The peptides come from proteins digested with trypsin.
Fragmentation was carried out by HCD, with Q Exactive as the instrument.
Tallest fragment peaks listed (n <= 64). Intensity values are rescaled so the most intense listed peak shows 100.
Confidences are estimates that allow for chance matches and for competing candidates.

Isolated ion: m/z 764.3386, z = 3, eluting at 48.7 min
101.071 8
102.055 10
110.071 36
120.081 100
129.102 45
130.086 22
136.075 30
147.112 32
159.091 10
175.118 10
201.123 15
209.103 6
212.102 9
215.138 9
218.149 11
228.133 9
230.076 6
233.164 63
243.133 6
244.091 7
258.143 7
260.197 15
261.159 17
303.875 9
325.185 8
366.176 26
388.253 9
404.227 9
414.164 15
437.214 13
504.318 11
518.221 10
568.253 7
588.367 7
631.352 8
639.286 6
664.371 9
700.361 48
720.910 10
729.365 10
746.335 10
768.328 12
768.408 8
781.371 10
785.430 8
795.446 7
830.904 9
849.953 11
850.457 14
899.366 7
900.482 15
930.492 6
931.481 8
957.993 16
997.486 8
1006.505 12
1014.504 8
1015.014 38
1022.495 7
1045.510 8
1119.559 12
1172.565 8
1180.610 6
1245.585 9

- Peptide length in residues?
  Residue count: 19.

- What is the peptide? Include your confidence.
    DLHAMAEMM(ox)AENYHNIWAK 90%
  DLHAMAEM(ox)MAENYHNIWAK 5%
These differ only in where the modification sits.

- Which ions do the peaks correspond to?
  imm(E) (102.055) | imm(H) (110.071) | y1-H2O (129.102) | y1-NH3 (130.086) | imm(Y) (136.075) | y1 (147.112) | imm(W) (159.091) | a2 (201.123) | y2 (218.149) | b3 (366.176) | y3 (404.227) | b4 (437.214) | b5 (568.253) | y5 (631.352) | b6 (639.286) | b7 (768.328) | y6 (768.408) | b8 (899.366) | y7 (931.481) | y8 (1045.510) | y10 (1245.585)

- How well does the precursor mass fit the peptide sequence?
  A theoretical m/z of 764.3396 puts the error at -1.3 ppm.

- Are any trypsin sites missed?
  Missed cleavages: none.